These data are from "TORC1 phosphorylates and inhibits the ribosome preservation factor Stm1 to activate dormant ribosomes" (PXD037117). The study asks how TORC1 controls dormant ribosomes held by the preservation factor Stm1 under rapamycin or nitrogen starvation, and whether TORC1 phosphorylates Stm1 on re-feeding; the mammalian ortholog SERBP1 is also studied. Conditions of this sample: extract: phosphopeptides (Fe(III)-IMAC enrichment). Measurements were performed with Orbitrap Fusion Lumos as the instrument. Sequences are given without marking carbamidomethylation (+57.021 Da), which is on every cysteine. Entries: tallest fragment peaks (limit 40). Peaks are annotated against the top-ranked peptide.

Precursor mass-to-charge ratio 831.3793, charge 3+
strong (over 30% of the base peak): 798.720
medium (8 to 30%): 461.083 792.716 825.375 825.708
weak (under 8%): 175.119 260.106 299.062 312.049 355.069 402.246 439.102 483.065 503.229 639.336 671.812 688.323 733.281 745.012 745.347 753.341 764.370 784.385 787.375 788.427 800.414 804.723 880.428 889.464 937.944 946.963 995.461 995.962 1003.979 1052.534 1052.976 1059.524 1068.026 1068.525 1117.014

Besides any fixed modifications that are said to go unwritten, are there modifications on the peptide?
Yes. On the peptide: phosphorylation on S11.

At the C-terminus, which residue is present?
Arginine [R].

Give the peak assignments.
175.119 → y1
260.106 → b2
402.246 → y3
503.229 → b4
639.336 → y11-H3PO4++
671.812 → b11-H3PO4++
688.323 → y11++
733.281 → b6
745.012 → y18+++
745.347 → y18+++ M+1
753.341 → b12-H3PO4++
788.427 → y7
798.720 → precursor-H3PO4+++
825.375 → precursor-H2O+++
825.708 → precursor-NH3+++
880.428 → y14++
889.464 → y8
937.944 → y15++
995.461 → y16++
995.962 → y16++ M+1
1003.979 → y17-H3PO4++
1052.534 → y9
1052.976 → y17++
1068.026 → y18-H3PO4++
1068.525 → y18-H3PO4++ M+1
1117.014 → y18++

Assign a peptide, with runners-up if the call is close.
MQKDDDIRDRS(ph)YTSVAELNR
Certainty: 0.99
Also possible: none close